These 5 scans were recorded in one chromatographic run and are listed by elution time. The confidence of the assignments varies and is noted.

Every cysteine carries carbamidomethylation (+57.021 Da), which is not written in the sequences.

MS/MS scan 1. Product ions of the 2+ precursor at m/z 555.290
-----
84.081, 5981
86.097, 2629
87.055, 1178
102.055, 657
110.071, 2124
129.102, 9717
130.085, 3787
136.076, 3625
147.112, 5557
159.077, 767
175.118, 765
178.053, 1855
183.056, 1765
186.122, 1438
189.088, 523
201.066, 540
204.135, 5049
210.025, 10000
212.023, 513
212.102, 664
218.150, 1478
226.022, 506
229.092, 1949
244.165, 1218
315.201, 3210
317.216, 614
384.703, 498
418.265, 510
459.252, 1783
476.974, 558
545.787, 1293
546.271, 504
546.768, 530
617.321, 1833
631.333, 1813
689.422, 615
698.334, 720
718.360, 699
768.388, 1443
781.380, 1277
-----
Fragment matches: 147.112 y1; 204.135 y2; 317.216 y3; 631.333 y6; 768.388 y7; 384.703 y7++; 229.092 b2; 129.102 y1-H2O; 130.085 y1-NH3; 186.122 y2-H2O; 87.055 a1; 546.768 prec-NH3++; 84.081 imm. K-NH3; 86.097 imm. L/I; 102.055 imm. E; 110.071 imm. H
Top hit: NNLHGQELGK
Chance of being right: 0.90

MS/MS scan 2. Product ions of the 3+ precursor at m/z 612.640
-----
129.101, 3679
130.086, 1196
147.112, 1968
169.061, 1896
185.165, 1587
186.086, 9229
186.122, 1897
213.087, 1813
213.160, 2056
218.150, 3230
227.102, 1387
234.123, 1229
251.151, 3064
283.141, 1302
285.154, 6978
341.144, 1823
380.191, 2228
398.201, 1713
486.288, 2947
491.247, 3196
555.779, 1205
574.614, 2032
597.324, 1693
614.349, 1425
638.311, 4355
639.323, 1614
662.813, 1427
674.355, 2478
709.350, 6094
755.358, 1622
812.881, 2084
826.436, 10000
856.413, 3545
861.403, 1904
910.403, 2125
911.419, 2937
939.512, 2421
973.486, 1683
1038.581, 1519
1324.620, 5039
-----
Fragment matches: no assignments
Top hit: no confident match

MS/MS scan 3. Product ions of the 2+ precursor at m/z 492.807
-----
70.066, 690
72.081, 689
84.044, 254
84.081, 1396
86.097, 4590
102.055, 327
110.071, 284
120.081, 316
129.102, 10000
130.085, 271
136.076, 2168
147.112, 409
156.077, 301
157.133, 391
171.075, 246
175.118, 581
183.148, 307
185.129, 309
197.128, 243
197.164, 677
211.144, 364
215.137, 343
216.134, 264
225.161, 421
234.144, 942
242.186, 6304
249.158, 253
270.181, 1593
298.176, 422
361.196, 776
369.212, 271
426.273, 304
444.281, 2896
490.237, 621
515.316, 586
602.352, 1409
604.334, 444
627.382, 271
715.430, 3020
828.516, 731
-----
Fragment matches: no assignments
Top hit: no peptide assigned

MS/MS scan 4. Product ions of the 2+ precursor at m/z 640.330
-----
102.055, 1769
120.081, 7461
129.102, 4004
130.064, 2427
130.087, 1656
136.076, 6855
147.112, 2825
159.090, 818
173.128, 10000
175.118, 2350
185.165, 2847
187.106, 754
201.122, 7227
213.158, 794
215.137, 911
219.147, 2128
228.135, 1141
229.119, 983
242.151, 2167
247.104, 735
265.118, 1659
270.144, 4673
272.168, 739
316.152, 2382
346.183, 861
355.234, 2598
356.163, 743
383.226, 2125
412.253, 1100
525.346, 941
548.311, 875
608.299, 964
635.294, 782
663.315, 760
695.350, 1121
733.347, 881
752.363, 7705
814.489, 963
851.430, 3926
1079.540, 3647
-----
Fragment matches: no assignments
Top hit: no peptide assigned

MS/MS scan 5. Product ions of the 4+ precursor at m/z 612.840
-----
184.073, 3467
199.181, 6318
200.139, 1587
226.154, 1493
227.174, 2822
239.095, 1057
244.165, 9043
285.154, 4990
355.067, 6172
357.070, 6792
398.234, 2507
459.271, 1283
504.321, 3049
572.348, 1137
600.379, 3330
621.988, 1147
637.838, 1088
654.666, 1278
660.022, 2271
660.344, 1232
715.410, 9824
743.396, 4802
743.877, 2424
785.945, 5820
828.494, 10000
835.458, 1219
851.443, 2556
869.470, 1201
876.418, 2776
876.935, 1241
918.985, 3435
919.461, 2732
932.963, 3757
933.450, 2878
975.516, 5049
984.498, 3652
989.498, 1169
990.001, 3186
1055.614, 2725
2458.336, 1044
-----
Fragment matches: no assignments
Top hit: no reliable match

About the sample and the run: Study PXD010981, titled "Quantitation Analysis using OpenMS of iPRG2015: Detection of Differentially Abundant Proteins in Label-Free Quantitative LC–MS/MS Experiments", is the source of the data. The sample analysed here came from Saccharomyces cerevisiae. Yeast tryptic digest (200 ng) spiked with six protein digests; reduced, iodoacetamide-alkylated, trypsin digested; 110 min C18 nanoLC gradient on Easy-nLC 1000; Q Exactive DDA top-10 HCD, profile mode. The sample: strain: S288c (ATCC 204508); material: tryptic digest of whole cells with spiked-in protein digests; spike-in mixture: sample 1. The proteins were cleaved with trypsin. Instrument = Q Exactive; fragmentation = HCD.